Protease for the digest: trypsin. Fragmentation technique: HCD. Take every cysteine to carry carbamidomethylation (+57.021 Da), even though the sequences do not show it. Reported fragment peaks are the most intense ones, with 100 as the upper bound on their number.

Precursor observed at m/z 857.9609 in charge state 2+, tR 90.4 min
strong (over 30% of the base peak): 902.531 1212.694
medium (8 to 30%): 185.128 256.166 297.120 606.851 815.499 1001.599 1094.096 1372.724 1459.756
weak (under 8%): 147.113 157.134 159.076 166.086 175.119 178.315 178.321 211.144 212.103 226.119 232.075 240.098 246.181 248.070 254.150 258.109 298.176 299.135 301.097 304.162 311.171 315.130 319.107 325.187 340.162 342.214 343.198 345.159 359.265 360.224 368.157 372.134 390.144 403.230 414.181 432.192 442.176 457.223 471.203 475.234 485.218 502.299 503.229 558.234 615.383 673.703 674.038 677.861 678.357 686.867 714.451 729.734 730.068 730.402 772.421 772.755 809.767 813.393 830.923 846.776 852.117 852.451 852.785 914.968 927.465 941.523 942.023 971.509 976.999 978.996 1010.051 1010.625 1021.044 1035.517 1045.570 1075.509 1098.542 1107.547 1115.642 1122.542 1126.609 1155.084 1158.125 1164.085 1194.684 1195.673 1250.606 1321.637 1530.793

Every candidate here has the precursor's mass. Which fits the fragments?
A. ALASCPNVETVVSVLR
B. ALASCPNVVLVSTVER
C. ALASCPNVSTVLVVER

The answer is ALASCPNVSTVLVVER, option C.

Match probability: 99%
Matched peaks: y11 at 1212.694 | y8 at 902.531 | b2 at 185.128 | y12 at 1372.724 | b3 at 256.166 | y13 at 1459.756 | y11^2 at 606.851 | y7 at 815.499 | y9 at 1001.599 | internal ASC-H2O at 301.097 | y3 at 403.230 | y5 at 615.383 | y10 at 1115.642 | a2 at 157.134 | y12^2 at 686.867 | b4 at 343.198 | y4 at 502.299 | internal PN at 212.103 | y14 at 1530.793 | y6 at 714.451 | b4-H2O at 325.187 | b5-H2O at 485.218 | internal PNV at 311.171 | b5 at 503.229 | internal ASC at 319.107 | y1 at 175.119 | y2 at 304.162 | internal SC at 248.070 | y11-NH3 at 1195.673 | internal CPN at 372.134 | y12-NH3^2 at 678.357 | a5 at 475.234 | internal CPNV at 471.203 | internal AS at 159.076 | b8 at 813.393 | internal LASC at 432.192 | y11-H2O at 1194.684 | y12-H2O^2 at 677.861